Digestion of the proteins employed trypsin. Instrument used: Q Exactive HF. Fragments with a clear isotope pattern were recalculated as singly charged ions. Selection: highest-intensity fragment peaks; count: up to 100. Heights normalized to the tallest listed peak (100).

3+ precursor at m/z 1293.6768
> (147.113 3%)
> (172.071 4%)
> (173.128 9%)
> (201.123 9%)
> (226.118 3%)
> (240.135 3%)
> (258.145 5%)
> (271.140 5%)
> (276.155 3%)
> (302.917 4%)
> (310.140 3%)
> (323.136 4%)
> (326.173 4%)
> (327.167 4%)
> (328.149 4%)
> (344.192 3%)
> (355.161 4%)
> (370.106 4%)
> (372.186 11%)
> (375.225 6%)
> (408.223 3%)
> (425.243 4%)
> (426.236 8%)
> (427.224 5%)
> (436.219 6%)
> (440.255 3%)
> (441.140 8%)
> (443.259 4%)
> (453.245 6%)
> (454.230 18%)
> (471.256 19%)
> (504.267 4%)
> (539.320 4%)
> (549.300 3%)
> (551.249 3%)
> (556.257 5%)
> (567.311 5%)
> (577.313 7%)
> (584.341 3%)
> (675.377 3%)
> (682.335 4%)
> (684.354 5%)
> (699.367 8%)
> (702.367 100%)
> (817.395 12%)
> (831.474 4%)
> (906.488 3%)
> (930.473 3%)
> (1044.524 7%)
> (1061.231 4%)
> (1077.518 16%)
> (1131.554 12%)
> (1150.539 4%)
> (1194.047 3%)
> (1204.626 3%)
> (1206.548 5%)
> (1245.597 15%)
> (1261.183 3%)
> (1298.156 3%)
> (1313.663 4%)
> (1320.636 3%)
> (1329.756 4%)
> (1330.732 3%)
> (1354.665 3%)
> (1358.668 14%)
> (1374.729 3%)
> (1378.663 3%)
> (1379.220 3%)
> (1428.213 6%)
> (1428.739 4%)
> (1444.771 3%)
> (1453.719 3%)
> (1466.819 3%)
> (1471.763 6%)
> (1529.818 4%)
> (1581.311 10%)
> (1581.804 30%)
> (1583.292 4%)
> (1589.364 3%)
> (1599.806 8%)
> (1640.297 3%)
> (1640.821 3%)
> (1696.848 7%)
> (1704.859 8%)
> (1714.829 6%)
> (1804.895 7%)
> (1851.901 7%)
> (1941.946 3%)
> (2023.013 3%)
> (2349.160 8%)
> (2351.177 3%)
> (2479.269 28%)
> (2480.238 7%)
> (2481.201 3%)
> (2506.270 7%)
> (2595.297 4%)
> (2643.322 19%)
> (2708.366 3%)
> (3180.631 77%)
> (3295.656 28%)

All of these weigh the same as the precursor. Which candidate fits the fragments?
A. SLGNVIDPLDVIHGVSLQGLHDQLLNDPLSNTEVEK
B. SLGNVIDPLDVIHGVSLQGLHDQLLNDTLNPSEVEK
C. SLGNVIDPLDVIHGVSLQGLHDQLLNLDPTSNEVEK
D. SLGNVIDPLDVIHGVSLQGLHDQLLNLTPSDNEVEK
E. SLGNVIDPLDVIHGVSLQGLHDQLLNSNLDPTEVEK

Option E: SLGNVIDPLDVIHGVSLQGLHDQLLNSNLDPTEVEK.

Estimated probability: 0.99
Peak identities: [(702.367, "y6"), (3180.631, "y29"), (1581.804, "y14-18"), (3295.656, "y30"), (2643.322, "y24"), (471.256, "b5"), (454.230, "b5-17"), (1245.597, "y11"), (1358.668, "y12"), (817.395, "y7"), (1131.554, "y10"), (372.186, "b4"), (173.128, "a2"), (201.123, "b2"), (699.367, "b7"), (1704.859, "y31^2"), (1599.806, "y14"), (1696.848, "y15-18"), (2506.270, "y23"), (1044.524, "y9"), (1851.901, "y16"), (1471.763, "y13"), (453.245, "b5-18"), (1714.829, "y15"), (375.225, "y3"), (684.354, "y6-18"), (556.257, "internal-PTEVE"), (567.311, "b6-17"), (271.140, "internal-GNV"), (258.145, "b3"), (443.259, "a5"), (172.071, "internal-GN"), (355.161, "b4-17"), (328.149, "internal-PTE"), (1313.663, "y24-17^2"), (326.173, "internal-IDP"), (1529.818, "b15"), (682.335, "b7-17"), (504.267, "y4"), (584.341, "b6"), (240.135, "b3-18"), (147.113, "y1"), (310.140, "internal-PTE-18"), (1261.183, "b24^2"), (1204.626, "b23^2"), (675.377, "internal-PLDVIH"), (276.155, "y2"), (930.473, "y8"), (344.192, "a4"), (1374.729, "b26^2")]